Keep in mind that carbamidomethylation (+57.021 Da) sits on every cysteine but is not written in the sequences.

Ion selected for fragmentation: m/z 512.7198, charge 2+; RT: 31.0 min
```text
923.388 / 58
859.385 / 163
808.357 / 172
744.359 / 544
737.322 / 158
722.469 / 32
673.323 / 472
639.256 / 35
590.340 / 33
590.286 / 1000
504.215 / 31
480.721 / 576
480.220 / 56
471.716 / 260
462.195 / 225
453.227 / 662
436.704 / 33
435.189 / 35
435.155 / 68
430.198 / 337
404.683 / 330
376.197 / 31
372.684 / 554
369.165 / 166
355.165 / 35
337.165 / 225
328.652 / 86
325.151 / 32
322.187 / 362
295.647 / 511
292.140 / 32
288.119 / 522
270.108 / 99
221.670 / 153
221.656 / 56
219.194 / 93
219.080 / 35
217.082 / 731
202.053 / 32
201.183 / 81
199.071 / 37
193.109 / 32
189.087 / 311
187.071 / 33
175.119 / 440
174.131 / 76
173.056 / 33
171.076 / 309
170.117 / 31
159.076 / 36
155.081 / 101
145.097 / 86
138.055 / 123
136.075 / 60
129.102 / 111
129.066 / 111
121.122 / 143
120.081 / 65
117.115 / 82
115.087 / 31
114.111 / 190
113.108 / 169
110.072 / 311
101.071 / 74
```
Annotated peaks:
175.12	y1 +R
322.19	y2 +F
453.23	y3 +M
590.29	y4 +H
295.65	y4(2+)
737.32	y5 +M[Oxidation]
369.17	y5(2+)
808.36	y6 +A
404.68	y6(2+)
923.39	y7 +D
462.20	y7(2+)
217.08	b2 +TD
288.12	b3 +A
435.16	b4 +M[Oxidation]
673.32	y5-CH4SO
337.17	y5-CH4SO(2+)
744.36	y6-CH4SO
372.68	y6-CH4SO(2+)
859.39	y7-CH4SO
430.20	y7-CH4SO(2+)
199.07	b2-H2O
270.11	b3-H2O
639.26	b6-CH4SO
189.09	a2
480.72	prec-CH4SO(2+)
159.08	DA-CO internal
187.07	DA internal
219.08	AM[Oxidation] internal
110.07	immonium H
120.08	immonium F
Ranking:
#1 TDAM[Oxidation]HMFR | firm, 99%
Calculated monoisotopic mass: 1023.4266 Da; Intensity explained: 76%; Protein's organism: Homo sapiens

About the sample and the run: Taxon: Homo sapiens. The proteins were cleaved with trypsin. The peptide ions were fragmented by HCD.